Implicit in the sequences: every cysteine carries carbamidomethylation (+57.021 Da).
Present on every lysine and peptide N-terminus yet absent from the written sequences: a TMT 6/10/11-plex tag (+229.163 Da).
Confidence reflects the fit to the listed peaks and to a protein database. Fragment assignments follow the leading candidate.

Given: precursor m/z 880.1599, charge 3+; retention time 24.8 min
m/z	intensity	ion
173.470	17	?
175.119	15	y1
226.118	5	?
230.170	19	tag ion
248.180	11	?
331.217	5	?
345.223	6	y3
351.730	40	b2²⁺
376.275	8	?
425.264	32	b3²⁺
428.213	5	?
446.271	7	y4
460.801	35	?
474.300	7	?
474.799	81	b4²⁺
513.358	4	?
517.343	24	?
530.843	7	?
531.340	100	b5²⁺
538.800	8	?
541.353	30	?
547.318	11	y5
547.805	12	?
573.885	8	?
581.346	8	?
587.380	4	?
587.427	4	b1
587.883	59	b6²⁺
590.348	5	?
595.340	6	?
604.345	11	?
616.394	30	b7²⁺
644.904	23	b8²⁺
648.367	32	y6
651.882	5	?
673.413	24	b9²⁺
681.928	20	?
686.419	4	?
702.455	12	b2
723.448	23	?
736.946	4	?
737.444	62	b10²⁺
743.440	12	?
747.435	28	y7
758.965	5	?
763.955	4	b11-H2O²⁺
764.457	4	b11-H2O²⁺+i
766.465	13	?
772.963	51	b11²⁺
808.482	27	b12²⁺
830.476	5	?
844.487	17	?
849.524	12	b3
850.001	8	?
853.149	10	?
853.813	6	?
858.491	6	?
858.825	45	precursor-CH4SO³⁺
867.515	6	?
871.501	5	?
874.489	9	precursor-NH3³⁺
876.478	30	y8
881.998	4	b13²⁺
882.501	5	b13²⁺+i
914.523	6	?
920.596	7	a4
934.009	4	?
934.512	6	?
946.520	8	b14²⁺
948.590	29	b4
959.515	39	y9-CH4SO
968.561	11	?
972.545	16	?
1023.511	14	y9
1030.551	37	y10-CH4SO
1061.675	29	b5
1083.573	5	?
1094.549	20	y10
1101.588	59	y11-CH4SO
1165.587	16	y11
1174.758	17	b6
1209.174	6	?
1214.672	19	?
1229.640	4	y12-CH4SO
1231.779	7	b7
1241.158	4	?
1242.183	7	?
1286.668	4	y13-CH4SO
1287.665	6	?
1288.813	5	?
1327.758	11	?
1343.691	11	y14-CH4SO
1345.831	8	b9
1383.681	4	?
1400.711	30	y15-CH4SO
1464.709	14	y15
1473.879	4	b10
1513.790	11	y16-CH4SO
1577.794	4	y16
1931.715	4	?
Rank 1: KDFVILGGGQAAM(ox)EVTTTAVR
Match confidence: 99%
PTMs: oxidation on M13
Molecular formula: C110[13C]8H198N28[15N]2O35S
Share of listed intensity explained: 70%
Bonds covered: 19 of 20
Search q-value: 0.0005
From protein: Eukaryotic translation initiation factor 3 subunit I (TIF34, G0S9H3)
Location: 244-264
Organism: Chaetomium thermophilum
Precursor neutral mass: 2637.458 Da

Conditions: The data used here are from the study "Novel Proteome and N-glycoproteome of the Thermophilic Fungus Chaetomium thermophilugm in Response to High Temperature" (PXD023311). The sample originates from Thermochaetoides thermophila. Digestion: trypsin. The instrument in this experiment was Q Exactive Plus; ions were fragmented by HCD.